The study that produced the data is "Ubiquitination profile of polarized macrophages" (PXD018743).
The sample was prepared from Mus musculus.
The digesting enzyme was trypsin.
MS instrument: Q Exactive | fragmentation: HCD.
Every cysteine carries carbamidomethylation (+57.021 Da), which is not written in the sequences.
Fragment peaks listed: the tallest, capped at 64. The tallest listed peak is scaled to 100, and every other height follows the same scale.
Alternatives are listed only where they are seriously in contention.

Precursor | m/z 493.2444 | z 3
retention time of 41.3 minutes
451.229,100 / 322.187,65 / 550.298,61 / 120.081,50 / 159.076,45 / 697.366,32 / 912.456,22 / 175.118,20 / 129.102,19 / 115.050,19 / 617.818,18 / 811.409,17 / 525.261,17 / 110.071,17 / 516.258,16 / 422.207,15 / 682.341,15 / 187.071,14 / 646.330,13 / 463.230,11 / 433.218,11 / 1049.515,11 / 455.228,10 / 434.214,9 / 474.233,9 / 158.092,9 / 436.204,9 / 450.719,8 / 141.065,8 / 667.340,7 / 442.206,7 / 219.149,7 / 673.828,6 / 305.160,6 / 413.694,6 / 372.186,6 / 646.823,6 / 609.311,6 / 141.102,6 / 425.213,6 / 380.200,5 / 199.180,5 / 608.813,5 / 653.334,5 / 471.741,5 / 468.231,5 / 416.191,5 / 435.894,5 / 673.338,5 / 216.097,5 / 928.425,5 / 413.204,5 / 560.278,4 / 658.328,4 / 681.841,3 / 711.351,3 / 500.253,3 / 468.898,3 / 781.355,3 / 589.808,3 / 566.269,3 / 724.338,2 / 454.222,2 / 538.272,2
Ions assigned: 175.118 (y1 +R) | 322.187 (y2 +F) | 451.229 (y3 +E) | 550.298 (y4 +V) | 697.366 (y5 +F) | 811.409 (y6 +N) | 912.456 (y7 +T) | 1049.515 (y8 +H) | 525.261 (y8++) | 646.330 (y9++ +K[+114.0429]) | 187.071 (b2 +DA) | 566.269 (b4 +K[+114.0429]H) | 781.355 (b6 +TN) | 928.425 (b7 +F) | 158.092 (y1-NH3) | 305.160 (y2-NH3) | 433.218 (y3-H2O) | 516.258 (y8-H2O++) | 673.338 (y10-NH3++) | 159.076 (a2) | 538.272 (a4) | 216.097 (internal-TN) | 380.200 (internal-K[+114.0429]H) | 110.071 (imm(H)) | 120.081 (imm(F))
Sequence: DAK[+114.0429]HTNFVEFR (99%)
Monoisotopic mass: 1476.7110 Da
Cleavages seen: 9 of 10
Protein's organism: Mus musculus